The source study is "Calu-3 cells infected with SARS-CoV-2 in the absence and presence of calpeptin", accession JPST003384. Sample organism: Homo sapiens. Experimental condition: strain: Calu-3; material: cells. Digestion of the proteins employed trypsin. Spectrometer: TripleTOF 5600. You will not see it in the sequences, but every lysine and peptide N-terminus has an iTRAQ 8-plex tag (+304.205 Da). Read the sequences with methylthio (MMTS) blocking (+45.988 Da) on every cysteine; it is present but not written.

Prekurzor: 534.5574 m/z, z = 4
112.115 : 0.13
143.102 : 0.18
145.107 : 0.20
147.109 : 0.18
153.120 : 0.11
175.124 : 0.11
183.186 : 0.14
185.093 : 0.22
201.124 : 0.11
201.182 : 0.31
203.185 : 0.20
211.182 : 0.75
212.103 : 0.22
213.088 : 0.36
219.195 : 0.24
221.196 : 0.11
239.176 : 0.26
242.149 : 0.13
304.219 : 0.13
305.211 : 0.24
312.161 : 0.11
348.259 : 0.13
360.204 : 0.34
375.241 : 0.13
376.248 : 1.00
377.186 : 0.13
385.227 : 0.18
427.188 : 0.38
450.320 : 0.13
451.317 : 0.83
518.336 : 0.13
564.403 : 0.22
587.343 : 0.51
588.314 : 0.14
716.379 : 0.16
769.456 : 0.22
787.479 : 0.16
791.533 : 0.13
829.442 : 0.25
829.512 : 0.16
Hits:
1. APNISMPDVDLNLK [fairly high]
Mass error: +4.1 ppm
Explained intensity: 33%
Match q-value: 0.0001
Protein match: Neuroblast differentiation-associated protein AHNAK (AHNAK, Q09666)
Residues: 2450-2463
Organism: Homo sapiens
Precursor neutral mass: 2134.200 Da
Peaks accounted for:
112.115 : 0.13 (unknown)
143.102 : 0.18 (unknown)
145.107 : 0.20 (unknown)
147.109 : 0.18 (unknown)
153.120 : 0.11 (unknown)
175.124 : 0.11 (unknown)
183.186 : 0.14 (unknown)
185.093 : 0.22 (unknown)
201.124 : 0.11 (unknown)
201.182 : 0.31 (unknown)
203.185 : 0.20 (unknown)
211.182 : 0.75 (unknown)
212.103 : 0.22 (unknown)
213.088 : 0.36 (unknown)
219.195 : 0.24 (unknown)
221.196 : 0.11 (unknown)
239.176 : 0.26 (unknown)
242.149 : 0.13 (unknown)
304.219 : 0.13 (unknown)
305.211 : 0.24 (intact tag)
312.161 : 0.11 (unknown)
348.259 : 0.13 (a1)
360.204 : 0.34 (unknown)
375.241 : 0.13 (unknown)
376.248 : 1.00 (b1)
377.186 : 0.13 (unknown)
385.227 : 0.18 (unknown)
427.188 : 0.38 (unknown)
450.320 : 0.13 (unknown)
451.317 : 0.83 (y1)
518.336 : 0.13 (unknown)
564.403 : 0.22 (y2)
587.343 : 0.51 (b3)
588.314 : 0.14 (unknown)
716.379 : 0.16 (unknown)
769.456 : 0.22 (b5-H2O)
787.479 : 0.16 (unknown)
791.533 : 0.13 (y4)
829.442 : 0.25 (unknown)
829.512 : 0.16 (unknown)